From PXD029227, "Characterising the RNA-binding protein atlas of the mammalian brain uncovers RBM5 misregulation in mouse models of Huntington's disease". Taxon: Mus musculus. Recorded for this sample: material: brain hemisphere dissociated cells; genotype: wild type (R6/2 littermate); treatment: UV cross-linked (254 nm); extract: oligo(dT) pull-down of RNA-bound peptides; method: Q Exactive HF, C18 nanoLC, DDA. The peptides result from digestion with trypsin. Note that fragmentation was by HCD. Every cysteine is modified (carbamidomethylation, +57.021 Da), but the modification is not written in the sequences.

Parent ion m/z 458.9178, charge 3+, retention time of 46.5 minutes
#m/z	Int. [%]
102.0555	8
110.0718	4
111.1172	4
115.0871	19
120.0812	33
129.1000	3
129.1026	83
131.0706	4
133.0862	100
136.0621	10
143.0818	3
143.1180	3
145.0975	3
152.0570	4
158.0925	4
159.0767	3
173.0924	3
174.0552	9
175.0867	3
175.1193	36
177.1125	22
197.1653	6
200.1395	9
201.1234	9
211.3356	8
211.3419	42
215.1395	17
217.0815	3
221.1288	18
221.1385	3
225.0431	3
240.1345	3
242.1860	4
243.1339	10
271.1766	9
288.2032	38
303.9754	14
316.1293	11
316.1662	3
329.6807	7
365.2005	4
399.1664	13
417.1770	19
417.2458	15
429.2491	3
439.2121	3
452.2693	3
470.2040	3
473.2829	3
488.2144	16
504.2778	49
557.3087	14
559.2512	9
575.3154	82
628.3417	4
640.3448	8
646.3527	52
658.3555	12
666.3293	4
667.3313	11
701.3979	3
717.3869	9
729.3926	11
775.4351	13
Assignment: KIPW[+31.9898]TAAASELR 0.85
Mods: dioxidation on W4
Elemental formula: C61H99N17O19
Calculated monoisotopic mass: 1373.7303 Da
Error: +0.9 ppm
Intensity explained: 46%
Bond coverage: 9 of 11
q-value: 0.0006
Protein: SRA stem-loop-interacting RNA-binding protein, mitochondrial (Slirp, Q9D8T7)
Position in protein: 25-36
Neutral mass: 1373.732 Da
Order not fixed by the main ion series: K1-I2, P3-W4
Matched peaks:
- y5+, 575.3154
- y6+, 646.3527
- y4+, 504.2778
- y2+, 288.2032
- y1+, 175.1193
- internal PW[+31.9898]T, 417.1770
- internal PW[+31.9898]TA, 488.2144
- y3+, 417.2458
- b4+, 557.3087
- internal PW[+31.9898]T-H2O, 399.1664
- b5+, 658.3555
- b6+, 729.3926
- y2-NH3+, 271.1766
- y7+, 717.3869
- internal PW[+31.9898]TAA, 559.2512
- immonium E, 102.0555
- b5-H2O+, 640.3448
- b5++, 329.6807
- b2+, 242.1860
- y1-NH3+, 158.0925
- b6++, 365.2005
- y6-H2O+, 628.3417
- a6+, 701.3979